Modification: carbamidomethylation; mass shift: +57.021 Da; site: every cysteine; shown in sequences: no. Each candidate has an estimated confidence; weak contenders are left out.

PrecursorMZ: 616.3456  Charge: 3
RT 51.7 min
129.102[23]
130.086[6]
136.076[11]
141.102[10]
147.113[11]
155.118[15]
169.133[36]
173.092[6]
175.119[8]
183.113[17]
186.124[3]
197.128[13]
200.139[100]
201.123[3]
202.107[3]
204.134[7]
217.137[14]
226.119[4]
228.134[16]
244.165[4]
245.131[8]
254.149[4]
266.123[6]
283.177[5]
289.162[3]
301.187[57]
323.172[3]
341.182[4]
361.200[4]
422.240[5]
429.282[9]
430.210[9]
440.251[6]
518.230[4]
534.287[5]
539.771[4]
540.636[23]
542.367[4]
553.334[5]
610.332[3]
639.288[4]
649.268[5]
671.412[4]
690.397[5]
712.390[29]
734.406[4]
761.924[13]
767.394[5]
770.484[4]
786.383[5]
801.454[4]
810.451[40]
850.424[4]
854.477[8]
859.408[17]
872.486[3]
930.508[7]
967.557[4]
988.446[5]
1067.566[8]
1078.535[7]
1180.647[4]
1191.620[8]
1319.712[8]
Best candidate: NIPVGSVIHCVELKPGK, probability 99%
PTMs: only the fixed ones
Formula: C82H139N23O23S
Monoisotopic mass: 1846.0135 Da
Cleavages seen: 13 of 16
Measured neutral mass: 1846.015 Da
Fragment ions: y1-H2O = 129.102, y1-NH3 = 130.086, y1 = 147.113, internal PV-CO = 169.133, y2-H2O = 186.124, internal PV = 197.128, a2 = 200.139, y2 = 204.134, b2 = 228.134, internal PVG = 254.149, y3-H2O = 283.177, y3 = 301.187, internal PVGS = 341.182, y4 = 429.282, internal PVGSV = 440.251, y9^2 = 534.287, y15^3 = 540.636, y5 = 542.367, internal PVGSVI = 553.334, y6 = 671.412, y13^2 = 712.390, y14^2 = 761.924, y7 = 770.484, y15^2 = 810.451, y8 = 930.508, y9 = 1067.566, y10 = 1180.647

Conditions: Digestion was done with trypsin. Precursors were fragmented using HCD; instrument: Q Exactive HF-X.